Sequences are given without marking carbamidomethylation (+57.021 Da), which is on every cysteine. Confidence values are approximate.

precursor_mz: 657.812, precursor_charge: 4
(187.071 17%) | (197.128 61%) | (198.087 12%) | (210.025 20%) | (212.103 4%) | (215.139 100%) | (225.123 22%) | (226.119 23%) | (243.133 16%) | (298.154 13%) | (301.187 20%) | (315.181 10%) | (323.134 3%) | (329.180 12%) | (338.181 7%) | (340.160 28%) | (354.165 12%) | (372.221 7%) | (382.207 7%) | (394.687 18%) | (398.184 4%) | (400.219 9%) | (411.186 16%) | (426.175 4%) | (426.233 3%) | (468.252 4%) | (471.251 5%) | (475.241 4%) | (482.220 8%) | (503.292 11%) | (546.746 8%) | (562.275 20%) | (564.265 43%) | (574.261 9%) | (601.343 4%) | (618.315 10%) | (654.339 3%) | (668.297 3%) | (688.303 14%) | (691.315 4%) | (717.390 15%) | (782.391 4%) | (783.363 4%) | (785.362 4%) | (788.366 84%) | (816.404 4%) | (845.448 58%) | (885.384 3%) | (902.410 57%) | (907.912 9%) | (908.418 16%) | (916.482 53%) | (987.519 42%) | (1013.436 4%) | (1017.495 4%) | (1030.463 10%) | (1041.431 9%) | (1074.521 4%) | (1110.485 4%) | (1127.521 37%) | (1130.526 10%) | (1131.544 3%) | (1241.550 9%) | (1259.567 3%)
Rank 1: EIEGAWKPNQYANPQNPESHYR
Estimated confidence: secure, 99%
Calculated mass: 2627.2153 Da | Share of listed intensity explained: 58% | Species: Amycolatopsis mediterranei | Observed mass: 2627.219 Da | Order not shown by the fragments: E1-I2, E3-K7, P8-N13, Y21-R22
Assigned peaks: y2 at 338.181; y3 at 475.241; y4 at 562.275; y5 at 691.315; y6 at 788.366; y6^2 at 394.687; y7 at 902.410; y8 at 1030.463; y9 at 1127.521; y9^2 at 564.265; y15^2 at 907.912; b2 at 243.133; y7-NH3 at 885.384; y8-NH3 at 1013.436; y9-NH3 at 1110.485; b2-H2O at 225.123; b3-H2O at 354.165; b4-H2O at 411.186; b5-H2O at 482.220; b6-H2O at 668.297; a2 at 215.139; internal EG at 187.071; internal PN at 212.103; internal PQ at 226.119; internal WK at 315.181; internal PNQ at 340.160; internal KPNQ at 468.252; internal PNQYA at 574.261; internal PNQYAN at 688.303; y15^2 M+1 at 908.418
Probable second peptide in the scan: ASGLAAGAVDAGISR (2+, m/z 658.35): b4 at 329.180; b5 at 400.219; b6 at 471.251; y5 at 503.292; y6 at 618.315; y7 at 717.390; y9 at 845.448; y10 at 916.482; y11 at 987.519

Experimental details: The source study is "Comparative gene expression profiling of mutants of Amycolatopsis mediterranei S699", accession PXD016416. Sampled organism(s): Amycolatopsis mediterranei S699. The sample: material: cells. Enzyme: trypsin. Mass spectrometer: Q Exactive.